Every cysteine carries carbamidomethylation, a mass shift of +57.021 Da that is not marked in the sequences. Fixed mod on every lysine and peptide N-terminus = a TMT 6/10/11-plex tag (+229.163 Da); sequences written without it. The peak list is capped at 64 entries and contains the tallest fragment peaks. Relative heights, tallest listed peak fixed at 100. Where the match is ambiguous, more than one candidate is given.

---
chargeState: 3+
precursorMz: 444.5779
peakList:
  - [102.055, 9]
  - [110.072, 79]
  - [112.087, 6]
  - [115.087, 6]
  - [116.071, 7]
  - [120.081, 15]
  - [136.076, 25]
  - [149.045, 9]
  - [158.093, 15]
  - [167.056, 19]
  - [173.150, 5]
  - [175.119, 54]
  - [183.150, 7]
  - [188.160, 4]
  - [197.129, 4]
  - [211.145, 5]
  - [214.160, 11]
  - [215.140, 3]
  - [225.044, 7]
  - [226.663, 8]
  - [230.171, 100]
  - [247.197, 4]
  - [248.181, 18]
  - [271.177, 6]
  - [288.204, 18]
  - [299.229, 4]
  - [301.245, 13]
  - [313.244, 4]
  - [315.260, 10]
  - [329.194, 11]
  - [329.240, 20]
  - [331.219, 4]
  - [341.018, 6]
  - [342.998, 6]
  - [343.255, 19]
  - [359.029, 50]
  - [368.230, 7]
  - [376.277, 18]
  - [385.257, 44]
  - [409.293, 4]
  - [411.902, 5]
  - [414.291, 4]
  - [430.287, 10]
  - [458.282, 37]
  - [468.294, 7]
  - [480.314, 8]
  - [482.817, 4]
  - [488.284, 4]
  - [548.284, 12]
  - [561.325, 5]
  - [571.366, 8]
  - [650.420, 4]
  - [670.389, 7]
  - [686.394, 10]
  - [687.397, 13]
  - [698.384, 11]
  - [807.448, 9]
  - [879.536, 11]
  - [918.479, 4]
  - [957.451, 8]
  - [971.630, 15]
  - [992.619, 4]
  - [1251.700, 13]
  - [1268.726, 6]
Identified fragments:
| m/z | ion |
|---|---|
| 175.12 | y1 +R |
| 288.20 | y2 +L |
| 385.26 | y3 +P |
| 329.24 | b1 +V |
| 458.28 | b2 +E |
| 571.37 | b3 +L |
| 686.39 | b4 +D |
| 158.09 | y1-NH3 |
| 271.18 | y2-NH3 |
| 368.23 | y3-NH3 |
| 468.29 | y4-CH4SO |
| 301.25 | a1 |
| 430.29 | a2 |
| 102.06 | imm. E |
| 112.09 | imm. R-NH3 |
| 230.17 | whole tag |
Sequence: VELDNM[Oxidation]PLR
Certainty: 99%
Modifications: oxidation on M6
Formula: C54[13C]4H99N14[15N]O18S
Monoisotopic mass: 1330.7118 Da
Precursor error: +0.1 ppm
Species: Homo sapiens
Precursor neutral mass: 1330.712 Da

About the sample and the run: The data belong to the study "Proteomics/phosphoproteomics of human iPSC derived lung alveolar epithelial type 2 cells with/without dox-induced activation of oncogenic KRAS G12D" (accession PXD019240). The sample comes from Homo sapiens. Conditions of this sample: strain: iPSC line with NKX2-1 GFP and SFTPC tdTomato reporters; material: iPSC-derived alveolar epithelial type 2 cells; genotype: doxycycline-inducible KRAS G12D in AAVS1; extract: whole proteome; tmt mix: doxycycline vs vehicle. Proteins were digested with trypsin. Acquisition was done on Q Exactive HF-X. Note that fragments of known charge are reported as if singly charged.